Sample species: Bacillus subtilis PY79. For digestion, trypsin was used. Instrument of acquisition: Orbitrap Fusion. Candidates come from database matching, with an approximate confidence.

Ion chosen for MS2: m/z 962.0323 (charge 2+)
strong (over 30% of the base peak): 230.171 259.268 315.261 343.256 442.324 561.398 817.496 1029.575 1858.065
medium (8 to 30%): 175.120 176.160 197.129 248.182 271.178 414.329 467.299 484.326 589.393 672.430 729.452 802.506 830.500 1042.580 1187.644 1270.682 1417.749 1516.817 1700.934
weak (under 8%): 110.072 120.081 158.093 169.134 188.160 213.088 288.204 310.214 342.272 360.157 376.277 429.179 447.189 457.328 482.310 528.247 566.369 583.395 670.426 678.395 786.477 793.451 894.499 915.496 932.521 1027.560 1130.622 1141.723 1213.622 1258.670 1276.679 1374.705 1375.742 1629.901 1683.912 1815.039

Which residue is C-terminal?
Residue: arginine (R).

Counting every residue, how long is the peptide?
It contains 15 residues.

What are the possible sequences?
[TMT6plex]-IVFM[Oxidation]GTPDFSVPVLR (confidence 99%)

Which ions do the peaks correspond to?
175.120 is y1, 288.204 is y2, 484.326 is y4, 583.395 is y5, 670.426 is y6, 817.496 is y7, 932.521 is y8, 1029.575 is y9, 1130.622 is y10, 1187.644 is y11, 343.256 is b1, 442.324 is b2, 589.393 is b3, 793.451 is b5, 894.499 is b6, 158.093 is y1-NH3, 271.178 is y2-NH3, 467.299 is y4-NH3, 566.369 is y5-NH3, 915.496 is y8-NH3, 1270.682 is y12-CH4SO, 1417.749 is y13-CH4SO, 1516.817 is y14-CH4SO, 672.430 is b4-CH4SO, 729.452 is b5-CH4SO, 830.500 is b6-CH4SO, 1042.580 is b8-CH4SO, 1276.679 is b10-CH4SO, 1375.742 is b11-CH4SO, 315.261 is a1, 414.329 is a2, 561.398 is a3, 169.134 is int. VP-CO, 197.129 is int. VP, 213.088 is int. PD, 310.214 is int. PVL, 360.157 is int. PDF, 447.189 is int. PDFS, 120.081 is F immonium, 230.171 is cleaved tag

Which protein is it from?
Methionyl-tRNA formyltransferase (fmt, P94463), residues 4 to 18.

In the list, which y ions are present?
y1, y2, y4, y5, y6, y7, y8, y9, y10 and y11.

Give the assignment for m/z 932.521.
m/z 932.521, ion y8, the last 8 residues (DFSVPVLR), charge 1+.